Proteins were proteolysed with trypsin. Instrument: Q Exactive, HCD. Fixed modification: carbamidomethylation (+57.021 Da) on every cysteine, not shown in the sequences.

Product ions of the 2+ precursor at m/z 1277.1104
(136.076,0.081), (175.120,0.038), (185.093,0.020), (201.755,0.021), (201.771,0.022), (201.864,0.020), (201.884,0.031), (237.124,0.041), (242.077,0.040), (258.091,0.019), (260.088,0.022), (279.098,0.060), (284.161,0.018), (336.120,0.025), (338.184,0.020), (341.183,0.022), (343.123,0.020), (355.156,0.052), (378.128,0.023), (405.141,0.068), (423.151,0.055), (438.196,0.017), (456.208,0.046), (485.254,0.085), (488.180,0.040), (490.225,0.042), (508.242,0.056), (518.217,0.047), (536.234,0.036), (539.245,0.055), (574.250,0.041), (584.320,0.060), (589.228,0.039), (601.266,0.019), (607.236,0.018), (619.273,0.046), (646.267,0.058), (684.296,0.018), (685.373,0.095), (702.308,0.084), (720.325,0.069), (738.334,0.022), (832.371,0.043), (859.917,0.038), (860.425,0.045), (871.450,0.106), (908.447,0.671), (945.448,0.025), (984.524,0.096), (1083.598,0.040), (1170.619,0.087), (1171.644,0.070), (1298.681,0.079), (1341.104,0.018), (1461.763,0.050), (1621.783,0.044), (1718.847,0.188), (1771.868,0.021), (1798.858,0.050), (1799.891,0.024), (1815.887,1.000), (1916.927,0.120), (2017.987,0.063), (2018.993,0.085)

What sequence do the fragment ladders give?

Charge 2+ and m/z 1277.1104 put the neutral mass of the precursor at 2552.206 Da.

Take water plus a proton (19.018) as the start and read the y series from the C-terminus:
y1 175.120: +156.102 = R
y2 338.184: +163.064 = Y
y3 485.254: +147.070 = F
y4 584.320: +99.066 = V
y5 685.373: +101.053 = T
y6 871.450: +186.077 = W
y7 984.524: +113.074 = L/I
y8 1083.598: +99.074 = V
y9 1170.619: +87.021 = S
y10 1298.681: +128.062 = Q
y11 1461.763: +163.082 = Y
y12 1621.783: +160.020 = C(+57.02)
y13 1718.847: +97.064 = P
y14 1815.887: +97.040 = P
y15 1916.927: +101.040 = T
y16 2017.987: +101.060 = T
From the last y ion up to MH+: 535.23 = a gap (residues unknown)

Here is the b series, read from the N-terminus and starting from a proton (1.007):
b2 279.098: +278.091 = maybe D + Y, or F + M, or M + M(+15.99); order not shown
b3 336.120: +57.022 = G
b4 423.151: +87.031 = S
b5 536.234: +113.083 = L/I
b7 738.334: +202.100 = a gap consistent with T + T

Result: {278.091}GSLTTPPCYQSVLWTVFYR, incomplete where a mass is shown. Leu and Ile weigh the same, so both are written L.

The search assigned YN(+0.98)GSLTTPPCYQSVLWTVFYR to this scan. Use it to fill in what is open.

278.091: YN(+0.98), 278.090 by calculation
The peptide's calculated mass is 2552.205 Da.

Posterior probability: 0.98
Fragment assignments: y1 +R 175.120, y2 +Y 338.184, y3 +F 485.254, y4 +V 584.320, y5 +T 685.373, y6 +W 871.450, y7 +L 984.524, y8 +V 1083.598, y9 +S 1170.619, y10 +Q 1298.681, y11 +Y 1461.763, y12 +C 1621.783, y13 +P 1718.847, y13 2+ 859.917, y14 +P 1815.887, y14 2+ 908.447, y15 +T 1916.927, y16 +T 2017.987, b2 +YN(+0.98) 279.098, b3 +G 336.120, b4 +S 423.151, b5 +L 536.234, b7 +TT 738.334, y14-NH3 1798.858, b4-H2O 405.141, b5-H2O 518.217, b6-H2O 619.273, b7-H2O 720.325, a5 508.242, N(+0.98)GS-H2O internal 242.077, PC internal 258.091, N(+0.98)GS internal 260.088, PPCYQ internal 646.267, immonium Y 136.076, y13 2+ isotope 860.425, y16 isotope 2018.993